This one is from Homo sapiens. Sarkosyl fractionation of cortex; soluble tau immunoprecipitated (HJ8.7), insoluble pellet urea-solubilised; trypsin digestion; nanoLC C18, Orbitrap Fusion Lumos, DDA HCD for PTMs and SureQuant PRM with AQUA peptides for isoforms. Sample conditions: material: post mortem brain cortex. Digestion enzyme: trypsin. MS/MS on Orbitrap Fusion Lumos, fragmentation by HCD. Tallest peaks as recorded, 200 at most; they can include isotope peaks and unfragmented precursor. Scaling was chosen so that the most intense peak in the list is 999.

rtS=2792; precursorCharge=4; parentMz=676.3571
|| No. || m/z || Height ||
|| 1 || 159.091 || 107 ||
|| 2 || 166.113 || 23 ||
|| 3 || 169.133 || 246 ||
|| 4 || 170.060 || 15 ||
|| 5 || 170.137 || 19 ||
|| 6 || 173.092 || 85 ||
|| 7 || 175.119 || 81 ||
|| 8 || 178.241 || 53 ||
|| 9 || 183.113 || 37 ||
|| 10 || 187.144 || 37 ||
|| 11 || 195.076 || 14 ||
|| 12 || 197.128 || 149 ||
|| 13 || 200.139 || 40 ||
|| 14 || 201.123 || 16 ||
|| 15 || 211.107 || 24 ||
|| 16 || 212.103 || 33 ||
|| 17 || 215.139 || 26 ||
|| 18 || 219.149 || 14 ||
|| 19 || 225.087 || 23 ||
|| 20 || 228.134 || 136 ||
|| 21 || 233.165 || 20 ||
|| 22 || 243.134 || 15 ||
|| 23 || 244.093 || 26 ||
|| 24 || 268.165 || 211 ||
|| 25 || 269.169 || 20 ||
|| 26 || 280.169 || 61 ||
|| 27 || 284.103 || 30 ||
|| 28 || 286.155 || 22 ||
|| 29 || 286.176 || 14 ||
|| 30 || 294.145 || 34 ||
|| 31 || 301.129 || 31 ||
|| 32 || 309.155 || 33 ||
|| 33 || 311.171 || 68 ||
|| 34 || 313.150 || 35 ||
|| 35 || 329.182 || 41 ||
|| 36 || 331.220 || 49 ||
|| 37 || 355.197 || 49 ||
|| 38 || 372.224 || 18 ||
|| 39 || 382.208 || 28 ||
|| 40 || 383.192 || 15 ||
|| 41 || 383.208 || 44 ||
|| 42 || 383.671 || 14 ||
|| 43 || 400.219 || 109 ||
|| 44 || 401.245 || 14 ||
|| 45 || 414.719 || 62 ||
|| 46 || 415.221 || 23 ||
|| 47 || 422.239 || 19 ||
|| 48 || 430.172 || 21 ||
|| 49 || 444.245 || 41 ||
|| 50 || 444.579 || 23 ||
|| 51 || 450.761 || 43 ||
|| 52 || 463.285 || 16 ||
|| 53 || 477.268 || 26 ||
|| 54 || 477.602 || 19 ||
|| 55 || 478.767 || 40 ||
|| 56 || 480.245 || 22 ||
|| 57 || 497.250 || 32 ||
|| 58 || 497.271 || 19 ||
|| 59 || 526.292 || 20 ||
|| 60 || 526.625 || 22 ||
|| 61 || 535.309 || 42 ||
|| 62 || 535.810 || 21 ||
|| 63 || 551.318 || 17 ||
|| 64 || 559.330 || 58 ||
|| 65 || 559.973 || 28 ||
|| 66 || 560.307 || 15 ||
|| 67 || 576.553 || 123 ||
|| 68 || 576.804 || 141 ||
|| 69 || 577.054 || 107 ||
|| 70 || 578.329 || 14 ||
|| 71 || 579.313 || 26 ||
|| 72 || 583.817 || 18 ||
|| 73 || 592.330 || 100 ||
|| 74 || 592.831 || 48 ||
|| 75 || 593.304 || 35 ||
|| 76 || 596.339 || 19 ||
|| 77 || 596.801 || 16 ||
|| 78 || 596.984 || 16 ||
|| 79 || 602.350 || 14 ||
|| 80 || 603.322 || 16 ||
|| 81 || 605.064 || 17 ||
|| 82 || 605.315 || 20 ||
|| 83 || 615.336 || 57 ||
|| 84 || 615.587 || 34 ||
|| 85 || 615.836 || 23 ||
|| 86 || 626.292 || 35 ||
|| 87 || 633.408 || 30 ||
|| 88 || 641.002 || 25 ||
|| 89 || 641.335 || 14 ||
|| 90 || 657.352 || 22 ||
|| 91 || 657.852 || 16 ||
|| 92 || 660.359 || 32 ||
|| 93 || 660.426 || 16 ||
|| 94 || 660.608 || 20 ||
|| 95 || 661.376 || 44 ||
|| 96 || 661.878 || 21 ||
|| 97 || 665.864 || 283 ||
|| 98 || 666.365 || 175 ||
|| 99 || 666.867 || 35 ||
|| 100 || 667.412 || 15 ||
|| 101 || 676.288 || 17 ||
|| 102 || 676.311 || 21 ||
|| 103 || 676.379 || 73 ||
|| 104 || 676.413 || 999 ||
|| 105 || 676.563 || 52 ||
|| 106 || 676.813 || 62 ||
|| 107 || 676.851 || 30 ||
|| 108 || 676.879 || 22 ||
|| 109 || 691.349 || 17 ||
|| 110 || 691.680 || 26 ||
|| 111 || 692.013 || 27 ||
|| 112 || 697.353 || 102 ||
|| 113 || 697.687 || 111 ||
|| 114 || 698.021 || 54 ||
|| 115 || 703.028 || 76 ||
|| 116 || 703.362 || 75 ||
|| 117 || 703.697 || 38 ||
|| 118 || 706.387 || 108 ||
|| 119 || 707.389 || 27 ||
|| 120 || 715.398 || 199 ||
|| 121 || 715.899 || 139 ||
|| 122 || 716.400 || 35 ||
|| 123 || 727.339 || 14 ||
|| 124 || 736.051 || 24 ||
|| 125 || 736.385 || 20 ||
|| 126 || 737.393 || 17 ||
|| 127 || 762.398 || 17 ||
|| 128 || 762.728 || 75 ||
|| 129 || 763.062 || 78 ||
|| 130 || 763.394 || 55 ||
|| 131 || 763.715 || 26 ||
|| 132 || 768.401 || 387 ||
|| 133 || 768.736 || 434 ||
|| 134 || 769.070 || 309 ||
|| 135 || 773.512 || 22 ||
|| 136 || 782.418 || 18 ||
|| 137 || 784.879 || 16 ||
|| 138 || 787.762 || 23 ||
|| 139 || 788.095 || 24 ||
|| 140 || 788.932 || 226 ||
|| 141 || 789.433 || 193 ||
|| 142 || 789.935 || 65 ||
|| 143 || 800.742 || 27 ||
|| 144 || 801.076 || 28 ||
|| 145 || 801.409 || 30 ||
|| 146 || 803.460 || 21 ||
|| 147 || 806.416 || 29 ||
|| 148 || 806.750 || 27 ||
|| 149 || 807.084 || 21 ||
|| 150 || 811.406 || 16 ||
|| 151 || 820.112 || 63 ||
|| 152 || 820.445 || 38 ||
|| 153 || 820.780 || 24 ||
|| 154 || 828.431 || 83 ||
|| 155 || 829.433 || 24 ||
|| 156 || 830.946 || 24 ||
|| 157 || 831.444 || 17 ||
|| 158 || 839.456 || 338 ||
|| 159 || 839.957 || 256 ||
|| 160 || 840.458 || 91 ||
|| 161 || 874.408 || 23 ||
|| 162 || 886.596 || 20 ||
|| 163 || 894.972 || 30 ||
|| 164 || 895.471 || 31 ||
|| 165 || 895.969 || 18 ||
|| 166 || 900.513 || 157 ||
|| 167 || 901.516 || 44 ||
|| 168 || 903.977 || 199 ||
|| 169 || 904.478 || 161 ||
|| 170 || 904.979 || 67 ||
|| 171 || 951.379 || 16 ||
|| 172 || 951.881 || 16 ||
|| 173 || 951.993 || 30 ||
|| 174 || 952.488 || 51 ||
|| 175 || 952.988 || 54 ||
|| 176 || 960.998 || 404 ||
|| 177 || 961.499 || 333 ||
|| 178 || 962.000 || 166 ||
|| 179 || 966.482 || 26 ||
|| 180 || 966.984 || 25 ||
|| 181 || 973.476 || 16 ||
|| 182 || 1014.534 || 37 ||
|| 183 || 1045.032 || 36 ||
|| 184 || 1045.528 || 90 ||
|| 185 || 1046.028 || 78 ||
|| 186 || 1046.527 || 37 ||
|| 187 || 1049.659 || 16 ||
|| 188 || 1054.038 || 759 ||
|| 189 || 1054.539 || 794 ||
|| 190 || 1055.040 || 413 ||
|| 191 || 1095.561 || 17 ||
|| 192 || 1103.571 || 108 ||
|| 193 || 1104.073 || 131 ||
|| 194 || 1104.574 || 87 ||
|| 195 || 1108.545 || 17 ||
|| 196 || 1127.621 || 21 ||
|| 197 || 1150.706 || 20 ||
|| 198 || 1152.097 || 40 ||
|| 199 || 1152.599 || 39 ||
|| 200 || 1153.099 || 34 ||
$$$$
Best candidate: ATLNPVWNETFVFNLKPGDVERR
Conf.: very high
Mods: none
Calculated mass: 2701.3976 Da
Precursor error: +0.6 ppm
Intensity explained: 73%
Bonds covered: 18 of 22
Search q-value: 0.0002
Taxon: Homo sapiens
Measured neutral mass: 2701.399 Da
Order not fixed by the main ion series: A1-T2, P17-D19, V20-E21
Marked peaks:
- y(17)(2+) iso1, 1054.539
- y(17)(2+), 1054.038
- y(19)(3+) iso1, 768.736
- y(17)(2+) iso2, 1055.040
- y(16)(2+), 960.998
- y(19)(3+), 768.401
- y(14)(2+), 839.456
- y(16)(2+) iso1, 961.499
- y(19)(3+) iso2, 769.070
- y(11)(2+), 665.864
- y(14)(2+) iso1, 839.957
- PV-CO internal, 169.133
- y(13)(2+), 788.932
- b(3)-H2O, 268.165
- y(12)(2+), 715.398
- y(15)(2+), 903.977
- y(13)(2+) iso1, 789.433
- y(11)(2+) iso1, 666.365
- y(16)(2+) iso2, 962.000
- y(15)(2+) iso1, 904.478
- PV internal, 197.128
- y(12)(2+) iso1, 715.899
- LN internal, 228.134
- y(18)(2+) iso1, 1104.073
- b(4), 400.219
- y(12)-H2O(2+), 706.387
- y(18)(2+), 1103.571
- imm(W), 159.091
- y(10)(2+), 592.330
- y(14)(2+) iso2, 840.458
- y(17)-NH3(2+), 1045.528
- y(18)(2+) iso2, 1104.574
- b(2), 173.092
- y(7), 828.431
- y(1), 175.119
- y(17)-NH3(2+) iso1, 1046.028
- y(17)(3+), 703.028
- y(17)(3+) iso1, 703.362
- NPV internal, 311.171
- y(15)(2+) iso2, 904.979
- y(13)(2+) iso2, 789.935
- y(7)(2+), 414.719
- y(4)(2+), 280.169
- y(4), 559.330
- y(16)-NH3(2+) iso1, 952.988
- y(16)-NH3(2+), 952.488
- y(2), 331.220
- y(10)(2+) iso1, 592.831
- PVW internal, 383.208
- y(9)(2+), 535.309
- TLN internal, 329.182
- y(11)(3+), 444.245
- y(19)(2+), 1152.097
- LN-CO internal, 200.139
- y(8)(2+), 478.767
- y(19)(2+) iso1, 1152.599
- y(17)(3+) iso2, 703.697
- TL-CO internal, 187.144
- y(17)-NH3(2+) iso2, 1046.527
- y(17)-H2O(2+), 1045.032
- y(11)(2+) iso2, 666.867
- y(12)(2+) iso2, 716.400
- PVWNE internal, 626.292
- y(19)(2+) iso2, 1153.099
- NP internal, 212.103
- NPVW internal, 497.250
- y(15)-H2O(2+) iso1, 895.471
- WN internal, 301.129
- y(15)-H2O(2+), 894.972
- y(16)-H2O(2+), 951.993
- y(20)(3+), 806.416
- b(4)-H2O, 382.208
- y(14)(3+), 559.973
- y(20)(3+) iso1, 806.750
- b(6)-NH3, 579.313
- NE internal, 244.093
- y(12)(3+), 477.268
- TL internal, 215.139
- y(16)(3+), 641.002
- y(7) iso1, 829.433
- y(18)(3+), 736.051
- y(14)-NH3(2+), 830.946
- y(7)(2+) iso1, 415.221
- y(11)(3+) iso1, 444.579
- y(2)(2+), 166.113
- y(11)-NH3(2+), 657.352
- b(5)-NH3, 480.245
- y(13)(3+) iso1, 526.625
- VW internal, 286.155
- WNE internal, 430.172
- y(20)(3+) iso2, 807.084
- y(9)(2+) iso1, 535.810
- y(18)(3+) iso1, 736.385
- b(3)-H2O iso1, 269.169
- y(13)(3+), 526.292
- y(20)(4+) iso1, 605.315
- y(12)(3+) iso1, 477.602
- b(5), 497.271
- b(6), 596.339
- PV-CO internal iso1, 170.137
- y(15)-H2O(2+) iso2, 895.969
- y(10)-NH3(2+), 583.817
- a(4), 372.224
- b(7), 782.418
- y(20)(4+), 605.064
- b(10)-H2O, 1108.545
- y(14)-NH3(2+) iso1, 831.444
- y(7)-NH3, 811.406
- y(11)-NH3(2+) iso1, 657.852
- y(14)(3+) iso1, 560.307
- b(4)-NH3, 383.192
- b(6)-H2O, 578.329
- b(3), 286.176
- PVWNET internal, 727.339
- y(16)(3+) iso1, 641.335